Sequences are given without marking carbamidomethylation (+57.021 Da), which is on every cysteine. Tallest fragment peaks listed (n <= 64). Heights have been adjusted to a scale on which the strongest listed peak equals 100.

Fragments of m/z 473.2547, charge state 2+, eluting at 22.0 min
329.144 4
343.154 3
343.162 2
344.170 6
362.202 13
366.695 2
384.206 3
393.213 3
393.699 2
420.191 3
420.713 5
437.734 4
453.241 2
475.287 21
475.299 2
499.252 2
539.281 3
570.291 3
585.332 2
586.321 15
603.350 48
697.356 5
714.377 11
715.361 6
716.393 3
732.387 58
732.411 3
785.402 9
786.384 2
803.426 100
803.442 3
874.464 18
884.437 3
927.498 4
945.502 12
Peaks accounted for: int. AEQ 329.144 | b4 343.162 | y3 362.202 | y6++ 366.695 | y7-H2O++ 393.213 | y7-NH3++ 393.699 | y8++ 437.734 | y4 475.287 | int. EQLQ 499.252 | y5-H2O 585.332 | y5-NH3 586.321 | y5 603.350 | y6-H2O 714.377 | y6-NH3 715.361 | y6 732.387 | y7-H2O 785.402 | y7-NH3 786.384 | y7 803.426 | y8 874.464 | precursor 945.502
Ranked matches:
1) AAAEQLQSK (99%)
Modified residues: none
Molecular formula: C39H68N12O15
Monoisotopic mass: 944.4927 Da
Precursor error: +2.3 ppm
Bonds covered: 6 of 8
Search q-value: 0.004
Measured neutral mass: 944.495 Da

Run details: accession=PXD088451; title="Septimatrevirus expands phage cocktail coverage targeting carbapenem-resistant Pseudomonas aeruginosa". The protease used was trypsin. Recorded on timsTOF HT.